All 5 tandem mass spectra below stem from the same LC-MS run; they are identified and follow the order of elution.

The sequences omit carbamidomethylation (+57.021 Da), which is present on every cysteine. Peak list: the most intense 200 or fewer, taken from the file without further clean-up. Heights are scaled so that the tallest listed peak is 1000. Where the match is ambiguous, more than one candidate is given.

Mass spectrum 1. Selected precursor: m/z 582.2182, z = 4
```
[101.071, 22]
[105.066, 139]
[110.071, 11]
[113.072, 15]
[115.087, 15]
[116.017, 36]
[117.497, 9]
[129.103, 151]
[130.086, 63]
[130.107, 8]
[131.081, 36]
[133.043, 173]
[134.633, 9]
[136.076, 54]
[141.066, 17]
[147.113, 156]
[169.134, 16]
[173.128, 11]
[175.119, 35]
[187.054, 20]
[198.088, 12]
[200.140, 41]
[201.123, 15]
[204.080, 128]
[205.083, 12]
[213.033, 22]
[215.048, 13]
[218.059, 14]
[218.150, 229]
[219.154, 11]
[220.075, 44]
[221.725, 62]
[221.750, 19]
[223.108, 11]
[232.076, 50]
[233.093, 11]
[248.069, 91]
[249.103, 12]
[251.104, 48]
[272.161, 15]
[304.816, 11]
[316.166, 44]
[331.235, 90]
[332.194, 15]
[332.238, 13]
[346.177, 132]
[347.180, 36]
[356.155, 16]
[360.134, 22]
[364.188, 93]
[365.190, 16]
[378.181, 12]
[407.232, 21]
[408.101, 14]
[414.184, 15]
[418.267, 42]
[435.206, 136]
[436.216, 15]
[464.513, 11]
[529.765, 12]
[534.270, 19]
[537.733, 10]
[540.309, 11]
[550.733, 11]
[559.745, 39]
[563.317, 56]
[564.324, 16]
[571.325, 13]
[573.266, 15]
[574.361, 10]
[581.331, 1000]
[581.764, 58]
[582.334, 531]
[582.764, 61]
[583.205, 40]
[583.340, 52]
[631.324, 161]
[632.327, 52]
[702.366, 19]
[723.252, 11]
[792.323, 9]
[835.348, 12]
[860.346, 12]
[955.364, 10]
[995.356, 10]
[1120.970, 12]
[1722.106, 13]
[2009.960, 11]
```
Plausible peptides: {"(+43.01)-CTSCKKCCCSCCPVGCAK": "90%"}
Mass error: +2.5 ppm
Bond coverage: 6 of 17
Protein: Metallothionein-1B (MT1B, P07438)
Stretches of unproven order: C1-C12
Assignments: 147.11 -> y1 | 218.15 -> y2 | 378.18 -> y3 | 435.21 -> y4 | 534.27 -> y5 | 631.32 -> y6 | 316.17 -> y6²⁺ | 129.10 -> y1-H2O | 130.09 -> y1-NH3 | 200.14 -> y2-H2O | 201.12 -> y2-NH3 | 408.10 -> internal-CCS | 414.18 -> internal-CPVG | 133.04 -> imm(C(cam)) | 130.11 -> y1-H2O isotope | 219.15 -> y2 isotope | 632.33 -> y6 isotope

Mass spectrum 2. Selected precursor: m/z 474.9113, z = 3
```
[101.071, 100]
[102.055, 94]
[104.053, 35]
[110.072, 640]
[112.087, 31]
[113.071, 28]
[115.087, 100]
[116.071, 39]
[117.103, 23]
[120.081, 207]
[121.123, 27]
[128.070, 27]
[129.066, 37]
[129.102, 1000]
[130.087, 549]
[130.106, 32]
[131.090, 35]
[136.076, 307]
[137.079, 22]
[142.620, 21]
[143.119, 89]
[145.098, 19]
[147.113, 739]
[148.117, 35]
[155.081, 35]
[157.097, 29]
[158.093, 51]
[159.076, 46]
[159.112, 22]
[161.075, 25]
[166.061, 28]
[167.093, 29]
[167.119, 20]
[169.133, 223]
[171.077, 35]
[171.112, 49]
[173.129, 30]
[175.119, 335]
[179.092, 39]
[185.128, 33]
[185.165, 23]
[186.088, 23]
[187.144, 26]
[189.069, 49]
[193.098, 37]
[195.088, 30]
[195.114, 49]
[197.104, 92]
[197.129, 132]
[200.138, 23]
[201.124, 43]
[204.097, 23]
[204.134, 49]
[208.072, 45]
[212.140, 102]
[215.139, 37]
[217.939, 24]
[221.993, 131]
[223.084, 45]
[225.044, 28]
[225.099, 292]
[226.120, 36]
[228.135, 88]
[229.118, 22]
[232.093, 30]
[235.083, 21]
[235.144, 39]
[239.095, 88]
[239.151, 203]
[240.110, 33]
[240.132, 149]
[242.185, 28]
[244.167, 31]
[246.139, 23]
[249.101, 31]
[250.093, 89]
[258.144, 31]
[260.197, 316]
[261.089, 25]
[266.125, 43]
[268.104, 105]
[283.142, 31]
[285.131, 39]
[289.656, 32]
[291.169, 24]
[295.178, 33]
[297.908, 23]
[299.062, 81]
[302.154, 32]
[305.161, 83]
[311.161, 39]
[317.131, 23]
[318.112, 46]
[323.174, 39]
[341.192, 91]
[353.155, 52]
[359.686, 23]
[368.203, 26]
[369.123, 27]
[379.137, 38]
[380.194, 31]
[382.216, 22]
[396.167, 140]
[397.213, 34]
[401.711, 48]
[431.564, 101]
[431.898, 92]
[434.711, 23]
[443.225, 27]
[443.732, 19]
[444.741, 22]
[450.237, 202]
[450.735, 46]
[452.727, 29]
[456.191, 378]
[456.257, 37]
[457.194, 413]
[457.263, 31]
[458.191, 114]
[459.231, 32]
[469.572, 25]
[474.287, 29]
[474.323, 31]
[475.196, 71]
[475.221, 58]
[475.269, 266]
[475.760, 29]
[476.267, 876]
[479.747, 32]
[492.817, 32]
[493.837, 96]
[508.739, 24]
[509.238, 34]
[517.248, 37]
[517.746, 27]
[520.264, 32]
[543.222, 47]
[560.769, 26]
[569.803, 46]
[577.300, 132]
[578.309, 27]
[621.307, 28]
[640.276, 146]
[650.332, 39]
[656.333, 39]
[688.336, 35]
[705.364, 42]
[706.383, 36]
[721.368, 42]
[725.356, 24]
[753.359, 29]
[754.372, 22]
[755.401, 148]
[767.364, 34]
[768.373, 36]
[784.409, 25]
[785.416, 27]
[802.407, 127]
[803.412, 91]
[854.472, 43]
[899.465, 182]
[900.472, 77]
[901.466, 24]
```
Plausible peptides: {"(+43.01)-SHQKPPQGMEIK": "99%"}
Mass error: +2.5 ppm
Bond coverage: 9 of 11
Protein: Phosphoacetylglucosamine mutase (PGM3, O95394)
Stretches of unproven order: G8-E10
Assignments: 147.11 -> y1 | 260.20 -> y2 | 577.30 -> y5 | 705.36 -> y6 | 802.41 -> y7 | 401.71 -> y7²⁺ | 899.47 -> y8 | 450.24 -> y8²⁺ | 431.56 -> y11³⁺ | 268.10 -> b2 | 396.17 -> b3 | 621.31 -> b5 | 311.16 -> b5²⁺ | 359.69 -> b6²⁺ | 129.10 -> y1-H2O | 130.09 -> y1-NH3 | 242.19 -> y2-H2O | 688.34 -> y6-NH3 | 784.41 -> y7-H2O | 569.80 -> y10-NH3²⁺ | 250.09 -> b2-H2O | 379.14 -> b3-NH3 | 302.15 -> b5-H2O²⁺ | 443.23 -> b8-H2O²⁺ | 508.74 -> b9-H2O²⁺ | 509.24 -> b9-NH3²⁺ | 240.11 -> a2 | 283.14 -> internal-PQG | 317.13 -> internal-QGM | 318.11 -> internal-GME | 323.17 -> internal-PPQ | 380.19 -> internal-PPQG | 543.22 -> internal-PQGME | 640.28 -> internal-PPQGME | 101.07 -> imm(Q) | 102.06 -> imm(E) | 104.05 -> imm(M) | 110.07 -> imm(H) | 130.11 -> y1-H2O isotope | 131.09 -> y1-NH3 isotope | 148.12 -> y1 isotope | 431.90 -> y11³⁺ isotope | 450.74 -> y8²⁺ isotope | 578.31 -> y5 isotope | 803.41 -> y7 isotope | 900.47 -> y8 isotope

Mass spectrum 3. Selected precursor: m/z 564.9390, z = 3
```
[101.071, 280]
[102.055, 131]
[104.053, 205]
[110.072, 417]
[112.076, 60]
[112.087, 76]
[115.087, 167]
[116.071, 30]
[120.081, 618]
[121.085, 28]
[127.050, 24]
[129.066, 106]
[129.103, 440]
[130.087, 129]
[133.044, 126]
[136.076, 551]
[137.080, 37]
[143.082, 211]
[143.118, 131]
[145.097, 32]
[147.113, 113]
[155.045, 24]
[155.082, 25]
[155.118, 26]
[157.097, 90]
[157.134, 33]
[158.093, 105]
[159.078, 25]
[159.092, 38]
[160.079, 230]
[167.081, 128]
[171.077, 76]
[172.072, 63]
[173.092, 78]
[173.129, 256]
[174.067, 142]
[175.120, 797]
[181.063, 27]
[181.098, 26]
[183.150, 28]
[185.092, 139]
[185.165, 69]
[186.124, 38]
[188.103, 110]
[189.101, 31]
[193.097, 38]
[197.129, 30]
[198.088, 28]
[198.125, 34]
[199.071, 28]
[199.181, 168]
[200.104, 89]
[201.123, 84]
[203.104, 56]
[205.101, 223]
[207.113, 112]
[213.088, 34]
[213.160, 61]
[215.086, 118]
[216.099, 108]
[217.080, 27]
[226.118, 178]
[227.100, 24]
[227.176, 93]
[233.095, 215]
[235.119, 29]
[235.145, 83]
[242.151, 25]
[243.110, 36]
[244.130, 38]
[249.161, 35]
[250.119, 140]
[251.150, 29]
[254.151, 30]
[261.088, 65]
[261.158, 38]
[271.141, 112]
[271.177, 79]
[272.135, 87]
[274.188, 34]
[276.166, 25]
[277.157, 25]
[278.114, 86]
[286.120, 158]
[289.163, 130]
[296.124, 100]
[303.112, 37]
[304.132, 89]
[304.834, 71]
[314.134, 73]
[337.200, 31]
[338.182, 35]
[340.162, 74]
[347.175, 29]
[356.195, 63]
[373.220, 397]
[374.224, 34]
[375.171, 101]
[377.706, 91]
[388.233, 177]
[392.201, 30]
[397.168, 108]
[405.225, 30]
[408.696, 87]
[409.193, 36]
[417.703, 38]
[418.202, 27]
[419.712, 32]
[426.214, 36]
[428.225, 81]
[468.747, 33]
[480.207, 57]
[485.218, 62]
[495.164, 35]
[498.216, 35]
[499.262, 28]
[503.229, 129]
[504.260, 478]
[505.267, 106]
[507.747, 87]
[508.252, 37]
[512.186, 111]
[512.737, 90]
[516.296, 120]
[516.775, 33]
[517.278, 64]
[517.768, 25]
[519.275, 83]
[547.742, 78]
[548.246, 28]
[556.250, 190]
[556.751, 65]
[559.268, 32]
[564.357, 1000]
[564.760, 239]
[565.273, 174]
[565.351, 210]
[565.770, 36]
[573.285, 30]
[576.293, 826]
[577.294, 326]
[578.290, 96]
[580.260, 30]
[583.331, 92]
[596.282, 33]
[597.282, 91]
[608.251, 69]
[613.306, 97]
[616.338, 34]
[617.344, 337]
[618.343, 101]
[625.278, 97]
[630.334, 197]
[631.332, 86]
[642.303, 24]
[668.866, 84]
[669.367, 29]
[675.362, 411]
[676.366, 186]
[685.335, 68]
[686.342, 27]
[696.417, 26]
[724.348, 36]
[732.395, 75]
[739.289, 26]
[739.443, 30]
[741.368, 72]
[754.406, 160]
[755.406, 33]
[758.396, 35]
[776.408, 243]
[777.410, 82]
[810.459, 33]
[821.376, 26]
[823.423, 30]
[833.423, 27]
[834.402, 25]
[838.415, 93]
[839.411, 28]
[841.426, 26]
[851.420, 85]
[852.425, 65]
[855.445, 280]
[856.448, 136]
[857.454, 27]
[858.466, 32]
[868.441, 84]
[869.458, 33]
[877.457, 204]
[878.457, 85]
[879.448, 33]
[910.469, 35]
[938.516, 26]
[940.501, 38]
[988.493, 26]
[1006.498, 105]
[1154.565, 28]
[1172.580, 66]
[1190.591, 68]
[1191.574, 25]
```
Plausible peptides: {"MTAAQPSETTVGNMVR": "99%"}
Mass error: -1.1 ppm
Bond coverage: 13 of 15
Protein: Translation initiation factor eIF2B subunit beta (EIF2B2, P49770)
Stretches of unproven order: M1-T2, P6-S7
Assignments: 175.12 -> y1 | 274.19 -> y2 | 405.23 -> y3 | 519.28 -> y4 | 576.29 -> y5 | 675.36 -> y6 | 338.18 -> y6²⁺ | 776.41 -> y7 | 877.46 -> y8 | 1006.50 -> y9 | 1190.59 -> y11 | 233.10 -> b2 | 304.13 -> b3 | 375.17 -> b4 | 503.23 -> b5 | 158.09 -> y1-NH3 | 758.40 -> y7-H2O | 988.49 -> y9-H2O | 1172.58 -> y11-H2O | 215.09 -> b2-H2O | 286.12 -> b3-H2O | 485.22 -> b5-H2O | 205.10 -> a2 | 347.18 -> a4 | 559.27 -> p-NH3³⁺ | 226.12 -> internal-TAA-H2O | 244.13 -> internal-TAA | 271.14 -> internal-AAQ | 296.12 -> internal-PSE-H2O | 303.11 -> internal-GNM | 314.13 -> internal-PSE | 101.07 -> imm(Q) | 102.06 -> imm(E) | 104.05 -> imm(M) | 112.09 -> imm(R-NH3) | 577.29 -> y5 isotope | 676.37 -> y6 isotope | 777.41 -> y7 isotope | 878.46 -> y8 isotope

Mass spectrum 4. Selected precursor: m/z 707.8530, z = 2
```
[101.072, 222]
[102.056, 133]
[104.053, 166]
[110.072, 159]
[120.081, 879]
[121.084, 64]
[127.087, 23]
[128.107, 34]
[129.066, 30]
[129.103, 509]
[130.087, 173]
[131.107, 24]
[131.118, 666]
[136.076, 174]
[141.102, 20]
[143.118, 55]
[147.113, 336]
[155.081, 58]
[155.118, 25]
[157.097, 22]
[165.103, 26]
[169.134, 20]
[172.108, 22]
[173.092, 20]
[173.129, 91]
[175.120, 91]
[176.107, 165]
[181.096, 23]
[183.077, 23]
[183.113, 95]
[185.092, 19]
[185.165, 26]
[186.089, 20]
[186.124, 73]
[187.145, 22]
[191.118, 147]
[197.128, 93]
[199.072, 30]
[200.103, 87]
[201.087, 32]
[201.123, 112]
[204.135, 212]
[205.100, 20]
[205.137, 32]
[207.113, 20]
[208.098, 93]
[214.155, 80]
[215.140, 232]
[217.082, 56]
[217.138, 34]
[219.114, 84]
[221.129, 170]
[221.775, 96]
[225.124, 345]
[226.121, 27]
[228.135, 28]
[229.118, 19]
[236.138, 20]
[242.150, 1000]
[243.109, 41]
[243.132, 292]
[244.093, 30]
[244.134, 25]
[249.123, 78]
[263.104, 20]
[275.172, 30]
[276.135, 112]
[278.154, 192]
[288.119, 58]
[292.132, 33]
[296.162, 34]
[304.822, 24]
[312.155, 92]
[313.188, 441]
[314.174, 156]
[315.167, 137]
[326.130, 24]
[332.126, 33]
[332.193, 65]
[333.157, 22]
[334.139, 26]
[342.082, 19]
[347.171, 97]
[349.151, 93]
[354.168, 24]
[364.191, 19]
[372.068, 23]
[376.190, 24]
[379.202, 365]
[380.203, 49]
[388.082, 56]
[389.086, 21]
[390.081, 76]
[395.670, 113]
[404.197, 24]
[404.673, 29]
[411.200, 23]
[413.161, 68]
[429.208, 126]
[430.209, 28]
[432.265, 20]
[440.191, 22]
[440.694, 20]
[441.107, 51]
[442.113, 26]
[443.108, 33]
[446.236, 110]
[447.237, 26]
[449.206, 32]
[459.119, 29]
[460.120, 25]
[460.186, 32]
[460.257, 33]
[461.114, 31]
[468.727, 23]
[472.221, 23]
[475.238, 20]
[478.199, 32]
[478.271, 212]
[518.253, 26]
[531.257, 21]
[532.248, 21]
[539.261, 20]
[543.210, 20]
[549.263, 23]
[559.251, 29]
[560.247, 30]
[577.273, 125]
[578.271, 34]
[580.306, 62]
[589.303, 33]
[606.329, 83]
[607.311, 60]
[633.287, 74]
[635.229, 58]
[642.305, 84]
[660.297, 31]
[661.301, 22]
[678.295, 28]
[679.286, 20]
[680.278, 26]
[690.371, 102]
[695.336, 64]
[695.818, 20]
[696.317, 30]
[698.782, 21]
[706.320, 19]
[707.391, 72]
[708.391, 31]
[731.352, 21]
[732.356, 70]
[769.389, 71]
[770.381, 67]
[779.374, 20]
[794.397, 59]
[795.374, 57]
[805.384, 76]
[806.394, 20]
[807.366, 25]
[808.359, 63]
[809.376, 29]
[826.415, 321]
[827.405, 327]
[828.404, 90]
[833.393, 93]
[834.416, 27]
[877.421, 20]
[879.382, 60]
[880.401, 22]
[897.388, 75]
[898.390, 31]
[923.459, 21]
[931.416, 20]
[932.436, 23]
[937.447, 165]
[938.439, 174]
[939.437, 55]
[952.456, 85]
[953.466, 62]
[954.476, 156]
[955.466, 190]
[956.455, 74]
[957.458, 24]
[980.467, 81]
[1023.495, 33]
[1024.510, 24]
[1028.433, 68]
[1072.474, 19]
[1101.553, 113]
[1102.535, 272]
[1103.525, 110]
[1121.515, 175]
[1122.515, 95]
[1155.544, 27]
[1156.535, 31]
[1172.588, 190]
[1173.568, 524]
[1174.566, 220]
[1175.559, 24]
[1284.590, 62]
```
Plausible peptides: {"LQAFQGYQ(+0.98)VTMK": "85%", "LQAFQ(+0.98)GYQVTMK": "15%"}
Same sequence; the site is what is uncertain.
Mass error: -3.4 ppm
Bond coverage: 10 of 11
Protein: Ornithine transcarbamylase, mitochondrial (OTC, P00480)
Stretches of unproven order: L1-Q2
Assignments (top candidate): 147.11 -> y1 | 278.15 -> y2 | 379.20 -> y3 | 478.27 -> y4 | 607.31 -> y5 | 770.38 -> y6 | 827.41 -> y7 | 955.47 -> y8 | 1102.54 -> y9 | 1173.57 -> y10 | 242.15 -> b2 | 313.19 -> b3 | 460.26 -> b4 | 937.45 -> b8 | 129.10 -> y1-H2O | 130.09 -> y1-NH3 | 589.30 -> y5-H2O | 938.44 -> y8-NH3 | 1155.54 -> y10-H2O | 1156.54 -> y10-NH3 | 1284.59 -> y11-NH3 | 642.31 -> y11-H2O²⁺ | 225.12 -> b2-NH3 | 296.16 -> b3-NH3 | 214.16 -> a2 | 432.27 -> a4 | 172.11 -> internal-QA-CO | 173.13 -> internal-VT-CO | 183.11 -> internal-VT-H2O | 186.09 -> internal-QG | 191.12 -> internal-AF-CO | 200.10 -> internal-QA | 201.12 -> internal-VT | 219.11 -> internal-AF | 229.12 -> internal-Q(+0.98)V | 276.14 -> internal-FQ | 333.16 -> internal-FQG | 347.17 -> internal-QAF | 349.15 -> internal-QGY | 404.20 -> internal-AFQG | 449.21 -> internal-GYQ(+0.98)V | 101.07 -> imm(Q) | 104.05 -> imm(M) | 120.08 -> imm(F) | 136.08 -> imm(Y) | 121.08 -> imm(F) isotope | 380.20 -> y3 isotope | 828.40 -> y7 isotope | 939.44 -> y8-NH3 isotope | 1174.57 -> y10 isotope | 1175.56 -> y10 2nd isotope

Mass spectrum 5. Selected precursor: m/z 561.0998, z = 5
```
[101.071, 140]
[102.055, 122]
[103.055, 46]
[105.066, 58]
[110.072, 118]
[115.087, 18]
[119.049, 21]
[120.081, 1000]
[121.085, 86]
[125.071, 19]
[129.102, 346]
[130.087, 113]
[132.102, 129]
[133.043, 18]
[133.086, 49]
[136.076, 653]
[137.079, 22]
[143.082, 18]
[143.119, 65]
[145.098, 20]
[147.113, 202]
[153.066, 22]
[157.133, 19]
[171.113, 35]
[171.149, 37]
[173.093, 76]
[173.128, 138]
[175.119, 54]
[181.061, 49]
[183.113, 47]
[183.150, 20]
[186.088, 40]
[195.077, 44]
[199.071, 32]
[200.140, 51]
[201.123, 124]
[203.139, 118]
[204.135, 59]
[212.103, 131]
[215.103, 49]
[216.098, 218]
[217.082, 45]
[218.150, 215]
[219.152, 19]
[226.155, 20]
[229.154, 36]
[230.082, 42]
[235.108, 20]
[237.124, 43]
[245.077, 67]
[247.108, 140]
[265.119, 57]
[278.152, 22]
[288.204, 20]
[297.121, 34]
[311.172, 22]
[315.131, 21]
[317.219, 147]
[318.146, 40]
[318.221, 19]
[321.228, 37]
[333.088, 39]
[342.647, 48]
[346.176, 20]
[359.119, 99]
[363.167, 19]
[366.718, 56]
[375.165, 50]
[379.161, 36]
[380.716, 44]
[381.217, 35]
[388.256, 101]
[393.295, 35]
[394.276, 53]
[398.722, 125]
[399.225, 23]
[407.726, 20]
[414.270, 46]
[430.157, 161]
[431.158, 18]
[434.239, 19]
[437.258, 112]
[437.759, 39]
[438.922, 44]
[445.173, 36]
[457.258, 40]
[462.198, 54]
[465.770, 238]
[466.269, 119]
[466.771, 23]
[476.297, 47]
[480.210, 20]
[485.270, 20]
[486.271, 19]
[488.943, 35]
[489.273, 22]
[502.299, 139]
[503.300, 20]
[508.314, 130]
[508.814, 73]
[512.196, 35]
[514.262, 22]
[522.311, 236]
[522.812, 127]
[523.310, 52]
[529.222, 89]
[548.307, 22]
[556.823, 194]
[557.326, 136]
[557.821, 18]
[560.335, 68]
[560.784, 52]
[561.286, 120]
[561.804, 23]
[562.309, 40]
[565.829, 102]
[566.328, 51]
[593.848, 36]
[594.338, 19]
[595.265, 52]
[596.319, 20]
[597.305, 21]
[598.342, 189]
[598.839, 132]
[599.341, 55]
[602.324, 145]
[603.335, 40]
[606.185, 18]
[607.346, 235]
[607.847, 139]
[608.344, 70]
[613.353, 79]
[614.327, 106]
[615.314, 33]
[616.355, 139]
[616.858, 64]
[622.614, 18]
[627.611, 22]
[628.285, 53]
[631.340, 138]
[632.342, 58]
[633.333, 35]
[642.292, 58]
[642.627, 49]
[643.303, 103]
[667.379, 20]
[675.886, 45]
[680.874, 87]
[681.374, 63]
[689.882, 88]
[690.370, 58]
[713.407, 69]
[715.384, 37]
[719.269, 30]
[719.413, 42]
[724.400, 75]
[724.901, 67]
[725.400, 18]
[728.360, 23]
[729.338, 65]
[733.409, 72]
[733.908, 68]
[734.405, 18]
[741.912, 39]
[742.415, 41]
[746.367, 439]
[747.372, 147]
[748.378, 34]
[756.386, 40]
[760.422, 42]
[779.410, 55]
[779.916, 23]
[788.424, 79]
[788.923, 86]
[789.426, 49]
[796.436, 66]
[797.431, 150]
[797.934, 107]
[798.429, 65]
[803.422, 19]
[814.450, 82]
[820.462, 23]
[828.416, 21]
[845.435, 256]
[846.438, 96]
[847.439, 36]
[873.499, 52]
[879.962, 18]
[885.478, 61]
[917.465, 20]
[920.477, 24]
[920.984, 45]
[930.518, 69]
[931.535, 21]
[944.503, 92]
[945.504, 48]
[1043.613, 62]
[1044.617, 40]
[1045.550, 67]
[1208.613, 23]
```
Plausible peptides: {"KPIHHFLGISTFSQYTVVDENAVAK": "99%"}
Mass error: +2.8 ppm
Bond coverage: 22 of 24
Protein: Alcohol dehydrogenase 1A (ADH1A, P07327)
Stretches of unproven order: K1-P2, I3-H4
Assignments: 147.11 -> y1 | 218.15 -> y2 | 317.22 -> y3 | 388.26 -> y4 | 502.30 -> y5 | 631.34 -> y6 | 746.37 -> y7 | 845.44 -> y8 | 944.50 -> y9 | 1045.55 -> y10 | 1208.61 -> y11 | 226.16 -> b2 | 476.30 -> b4 | 613.35 -> b5 | 760.42 -> b6 | 380.72 -> b6²⁺ | 873.50 -> b7 | 437.26 -> b7²⁺ | 930.52 -> b8 | 465.77 -> b8²⁺ | 1043.61 -> b9 | 522.31 -> b9²⁺ | 565.83 -> b10²⁺ | 616.36 -> b11²⁺ | 689.88 -> b12²⁺ | 733.41 -> b13²⁺ | 797.43 -> b14²⁺ | 129.10 -> y1-H2O | 130.09 -> y1-NH3 | 200.14 -> y2-H2O | 201.12 -> y2-NH3 | 485.27 -> y5-NH3 | 728.36 -> y7-H2O | 729.34 -> y7-NH3 | 828.42 -> y8-NH3 | 105.07 -> b2-NH3²⁺ | 321.23 -> b3-H2O | 742.42 -> b6-H2O | 457.26 -> b8-NH3²⁺ | 556.82 -> b10-H2O²⁺ | 607.35 -> b11-H2O²⁺ | 680.87 -> b12-H2O²⁺ | 724.40 -> b13-H2O²⁺ | 788.42 -> b14-H2O²⁺ | 788.92 -> b14-NH3²⁺ | 920.48 -> b16-H2O²⁺ | 143.12 -> internal-LG-CO | 171.11 -> internal-LG | 186.09 -> internal-NA | 215.10 -> internal-VD | 216.10 -> internal-SQ | 217.08 -> internal-DE-CO | 235.11 -> internal-FS | 237.12 -> internal-YT-CO | 245.08 -> internal-DE | 247.11 -> internal-YT-H2O | 265.12 -> internal-YT | 297.12 -> internal-ENA-H2O | 315.13 -> internal-ENA | 359.12 -> internal-DEN | 363.17 -> internal-FSQ | 379.16 -> internal-SQY | 430.16 -> internal-DENA | 480.21 -> internal-SQYT | 101.07 -> imm(Q) | 102.06 -> imm(E) | 110.07 -> imm(H) | 120.08 -> imm(F) | 136.08 -> imm(Y) | 121.09 -> imm(F) isotope | 137.08 -> imm(Y) isotope | 219.15 -> y2 isotope | 318.22 -> y3 isotope | 381.22 -> b6²⁺ isotope | 431.16 -> internal-DENA isotope | 437.76 -> b7²⁺ isotope | 466.27 -> b8²⁺ isotope | 466.77 -> b8²⁺ 2nd isotope | 503.30 -> y5 isotope | 522.81 -> b9²⁺ isotope | 523.31 -> b9²⁺ 2nd isotope | 557.33 -> b10-H2O²⁺ isotope | 566.33 -> b10²⁺ isotope | 607.85 -> b11-H2O²⁺ isotope | 608.34 -> b11-H2O²⁺ 2nd isotope | 616.86 -> b11²⁺ isotope | 632.34 -> y6 isotope | 681.37 -> b12-H2O²⁺ isotope | 724.90 -> b13-H2O²⁺ isotope | 725.40 -> b13-H2O²⁺ 2nd isotope | 733.91 -> b13²⁺ isotope | 734.41 -> b13²⁺ 2nd isotope | 747.37 -> y7 isotope | 748.38 -> y7 2nd isotope | 789.43 -> b14-NH3²⁺ isotope | 797.93 -> b14²⁺ isotope | 798.43 -> b14²⁺ 2nd isotope | 846.44 -> y8 isotope | 847.44 -> y8 2nd isotope | 920.98 -> b16-H2O²⁺ isotope | 945.50 -> y9 isotope | 1044.62 -> b9 isotope

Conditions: Source species: Homo sapiens. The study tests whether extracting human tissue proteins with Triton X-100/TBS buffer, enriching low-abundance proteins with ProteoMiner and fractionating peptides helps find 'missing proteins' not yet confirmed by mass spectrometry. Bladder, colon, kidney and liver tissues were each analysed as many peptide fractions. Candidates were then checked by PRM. Sample details: material: liver tissue; method: LC-MS/MS, Q Exactive HF. The digesting enzyme was trypsin. Fragmentation method: HCD.